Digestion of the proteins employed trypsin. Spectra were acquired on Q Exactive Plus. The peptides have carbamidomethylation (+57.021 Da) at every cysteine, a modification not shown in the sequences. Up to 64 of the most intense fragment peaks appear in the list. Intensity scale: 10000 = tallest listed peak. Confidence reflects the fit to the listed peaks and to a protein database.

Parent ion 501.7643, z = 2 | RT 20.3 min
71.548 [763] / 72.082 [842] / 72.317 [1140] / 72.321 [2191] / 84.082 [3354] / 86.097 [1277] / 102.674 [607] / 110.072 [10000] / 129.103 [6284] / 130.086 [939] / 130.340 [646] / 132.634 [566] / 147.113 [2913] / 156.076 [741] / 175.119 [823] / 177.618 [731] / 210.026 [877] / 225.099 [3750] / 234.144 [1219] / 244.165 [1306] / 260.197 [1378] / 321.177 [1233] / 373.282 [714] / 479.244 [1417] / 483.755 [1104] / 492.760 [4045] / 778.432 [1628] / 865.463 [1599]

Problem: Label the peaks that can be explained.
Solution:
y1 +K 147.113
y2 +S 234.144
y3 +S 321.177
y5 +AS 479.244
y8 +SVI 778.432
y9 +S 865.463
b2 +HS 225.099
y1-H2O 129.103
y1-NH3 130.086
precursor-H2O(2+) 492.760
Imm-V 72.082
Imm-K-NH3 84.082
Imm-L/I 86.097
Imm-H 110.072

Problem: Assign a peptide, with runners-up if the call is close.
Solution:
1. HSSVIASSSK (confidence 0.99)

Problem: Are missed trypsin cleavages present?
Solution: No site was missed.

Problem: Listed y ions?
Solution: y1, y2, y3, y5, y8 and y9.